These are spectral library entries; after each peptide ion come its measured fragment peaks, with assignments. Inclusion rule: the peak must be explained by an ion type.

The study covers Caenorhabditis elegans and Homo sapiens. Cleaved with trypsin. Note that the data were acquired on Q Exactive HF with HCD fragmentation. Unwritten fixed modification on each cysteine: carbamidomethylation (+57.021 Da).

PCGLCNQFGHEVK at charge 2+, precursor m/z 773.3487
110.071 ... 61 imm H | 120.081 ... 12 imm F |
129.102 ... 49 y1-H2O | 130.086 ... 41 y1-NH3 |
133.043 ... 21 imm C(cam) | 147.112 ... 50 y1 |
230.095 ... 85 a2 | 246.181 ... 37 y2 |
258.089 ... 100 b2 | 315.112 ... 81 b3 |
324.129 ... 14 internal GHE | 331.143 ... 26 internal CGL |
357.213 ... 26 y3-H2O | 375.221 ... 13 y3 |
400.200 ... 26 a4 | 428.198 ... 17 b4 |
512.278 ... 24 y4 | 650.763 ... 24 b11²⁺ |
716.367 ... 35 y6 | 958.460 ... 28 y8 |
1118.506 ... 41 y9 | 1288.610 ... 40 y11
Conf.: secure, 99%

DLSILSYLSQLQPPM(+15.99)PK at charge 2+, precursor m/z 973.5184
136.076 ... 5 imm Y | 147.112 ... 3 y1 |
201.123 ... 17 a2 | 216.097 ... 3 internal SQ |
223.107 ... 2 internal SY-CO | 226.118 ... 2 internal QP |
226.155 ... 2 y2-H2O | 229.118 ... 14 b2 |
242.150 ... 2 internal QL | 244.165 ... 11 y2 |
245.096 ... 3 internal PM(+15.99) | 251.102 ... 2 internal SY |
296.196 ... 7 internal LSI-H2O | 298.139 ... 29 b3-H2O |
311.172 ... 2 internal LSQ-H2O | 314.206 ... 3 internal LSI |
316.149 ... 16 b3 | 327.200 ... 3 y3-CH4SO |
329.183 ... 3 internal LSQ | 342.148 ... 9 internal PPM(+15.99) |
346.176 ... 3 internal LSY-H2O | 364.185 ... 4 internal LSY |
391.197 ... 4 y3 | 401.239 ... 3 a4 |
411.222 ... 18 b4-H2O | 424.254 ... 5 y4-CH4SO |
429.233 ... 9 b4 | 442.268 ... 2 internal LSQL |
488.250 ... 8 y4 | 514.322 ... 2 a5 |
521.307 ... 61 y5-CH4SO | 524.307 ... 4 b5-H2O |
542.315 ... 4 b5 | 585.305 ... 100 y5 |
629.344 ... 2 b6 | 696.342 ... 6 y6-NH3 |
713.365 ... 5 y6 | 762.453 ... 4 y7-CH4SO |
774.401 ... 6 b7-H2O | 792.415 ... 3 b7 |
826.446 ... 5 y7 | 905.494 ... 2 b8 |
954.505 ... 2 y8 | 977.540 ... 10 y9-CH4SO |
1041.532 ... 8 y9 | 1154.630 ... 7 y10 |
1253.679 ... 4 y11-CH4SO | 1317.688 ... 3 y11 |
1404.716 ... 5 y12
Conf.: secure, 99%